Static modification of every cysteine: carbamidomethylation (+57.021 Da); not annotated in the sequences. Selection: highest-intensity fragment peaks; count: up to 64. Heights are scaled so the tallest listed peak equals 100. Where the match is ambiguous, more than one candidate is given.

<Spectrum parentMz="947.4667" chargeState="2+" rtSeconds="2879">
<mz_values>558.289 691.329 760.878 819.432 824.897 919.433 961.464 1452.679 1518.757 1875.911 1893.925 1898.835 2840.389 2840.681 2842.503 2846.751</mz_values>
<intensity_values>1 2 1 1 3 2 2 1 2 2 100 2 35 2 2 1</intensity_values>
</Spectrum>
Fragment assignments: 961.464 = y9 | 1518.757 = y14 | 691.329 = b6 | 819.432 = b7 | 558.289 = b5-H2O | 1893.925 = precursor
Sequences that fit:
* FVETVDKNPSAMAELDK | 90%
Modified residues: none
Calculated mass: 1892.9190 Da
Precursor error: -0.1 ppm
Intensity explained: 68%
Bond coverage: 4 of 16
Precursor neutral mass: 1892.919 Da

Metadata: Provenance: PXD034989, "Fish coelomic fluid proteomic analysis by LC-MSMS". Protein digestion was performed with trypsin. Source instrument: timsTOF Pro.